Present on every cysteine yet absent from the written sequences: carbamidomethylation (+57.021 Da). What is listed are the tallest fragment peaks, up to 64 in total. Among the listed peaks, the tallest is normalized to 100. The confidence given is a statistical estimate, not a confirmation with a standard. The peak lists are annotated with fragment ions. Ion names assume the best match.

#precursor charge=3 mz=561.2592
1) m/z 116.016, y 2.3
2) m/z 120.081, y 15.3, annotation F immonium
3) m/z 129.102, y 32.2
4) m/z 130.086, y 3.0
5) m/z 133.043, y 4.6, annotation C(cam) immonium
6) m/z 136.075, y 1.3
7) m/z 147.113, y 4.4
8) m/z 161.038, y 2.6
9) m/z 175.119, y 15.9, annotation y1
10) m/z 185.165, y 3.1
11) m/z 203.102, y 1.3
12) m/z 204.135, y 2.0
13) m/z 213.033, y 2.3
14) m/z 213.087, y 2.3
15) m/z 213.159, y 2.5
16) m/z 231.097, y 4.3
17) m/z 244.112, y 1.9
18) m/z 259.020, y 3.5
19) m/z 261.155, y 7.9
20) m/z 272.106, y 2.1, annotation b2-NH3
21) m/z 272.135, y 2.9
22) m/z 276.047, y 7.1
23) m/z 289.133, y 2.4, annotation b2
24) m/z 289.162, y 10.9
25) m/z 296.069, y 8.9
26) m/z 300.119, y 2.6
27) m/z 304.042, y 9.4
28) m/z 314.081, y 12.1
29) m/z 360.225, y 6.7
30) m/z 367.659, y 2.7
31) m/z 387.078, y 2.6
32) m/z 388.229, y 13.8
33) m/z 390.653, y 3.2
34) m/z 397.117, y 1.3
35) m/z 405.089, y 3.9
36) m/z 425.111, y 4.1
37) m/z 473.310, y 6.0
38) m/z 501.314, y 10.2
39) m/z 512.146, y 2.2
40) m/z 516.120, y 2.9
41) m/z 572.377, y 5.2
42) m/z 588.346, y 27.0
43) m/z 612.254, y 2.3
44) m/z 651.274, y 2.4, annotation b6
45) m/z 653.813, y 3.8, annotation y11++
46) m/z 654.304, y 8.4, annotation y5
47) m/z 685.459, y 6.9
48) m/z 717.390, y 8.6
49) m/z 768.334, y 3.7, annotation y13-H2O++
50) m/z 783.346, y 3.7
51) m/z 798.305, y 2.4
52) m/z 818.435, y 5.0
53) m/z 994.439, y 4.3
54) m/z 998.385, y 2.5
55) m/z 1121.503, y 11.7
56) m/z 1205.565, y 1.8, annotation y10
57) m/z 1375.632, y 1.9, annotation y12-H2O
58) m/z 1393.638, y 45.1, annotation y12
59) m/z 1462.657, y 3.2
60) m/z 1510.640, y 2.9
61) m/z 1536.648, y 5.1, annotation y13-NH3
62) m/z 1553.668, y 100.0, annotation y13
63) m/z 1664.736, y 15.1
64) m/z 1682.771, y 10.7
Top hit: KCSTSSLLEACTFR + a sodium ion in place of a proton (+21.982 Da) (site open)
Match probability: 90%
From protein: Serotransferrin (TF, P02787); Protein positions: 683-696; Observed mass: 1680.756 Da

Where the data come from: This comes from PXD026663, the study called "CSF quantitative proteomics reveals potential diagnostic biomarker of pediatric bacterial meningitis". The sample was prepared from Homo sapiens. CSF 50 ul, RapigestSF denaturation, DTT reduction, IAM alkylation, overnight trypsin digestion, desalting; nanoLC (EASY-nLC 1000) Q Exactive Plus, 120 min gradient, DDA HCD. Sample details: material: cerebrospinal fluid. Protease for the digest: trypsin. Note that fragments of known charge are reported as if singly charged.